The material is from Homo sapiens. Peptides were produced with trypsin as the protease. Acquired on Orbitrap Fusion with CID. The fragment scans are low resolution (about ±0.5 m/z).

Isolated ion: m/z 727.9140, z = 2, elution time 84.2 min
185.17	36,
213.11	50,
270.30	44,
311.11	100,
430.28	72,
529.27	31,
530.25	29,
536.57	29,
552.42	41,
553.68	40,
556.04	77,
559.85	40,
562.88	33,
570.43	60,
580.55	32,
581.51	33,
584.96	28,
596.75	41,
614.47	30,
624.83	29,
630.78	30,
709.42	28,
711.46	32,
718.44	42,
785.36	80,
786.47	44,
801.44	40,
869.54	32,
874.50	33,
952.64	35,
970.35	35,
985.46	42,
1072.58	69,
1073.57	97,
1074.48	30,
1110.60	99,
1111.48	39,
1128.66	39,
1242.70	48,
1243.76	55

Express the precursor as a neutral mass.
1453.813 Da, from (m/z − 1.00728) × 2.

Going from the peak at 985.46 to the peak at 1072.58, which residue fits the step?
Gap: 87.12 | Match: serine (S) | Residue mass: 87.03

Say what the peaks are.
{"y4": 430.28, "y5": 529.27, "y8": 785.36, "y10": 985.46, "y11": 1072.58, "y11^2": 536.57, "y13": 1242.70, "b2": 213.11, "b3": 270.30, "b8-H2O": 709.42, "a2": 185.17, "y8 iso1": 786.47}

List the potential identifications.
IVGLSSLGAQVPDAK
Posterior probability: 0.99
Other candidates: none

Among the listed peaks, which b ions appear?
b2 and b3.

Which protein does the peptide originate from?
Dolichyl-diphosphooligosaccharide--protein glycosyltransferase subunit 2 (RPN2, P04844), residues 55 to 69.

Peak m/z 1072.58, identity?
Peak at m/z 1072.58, assigned y11: the last 11 residues (SSLGAQVPDAK), charge 1+.

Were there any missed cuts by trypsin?
Zero missed sites.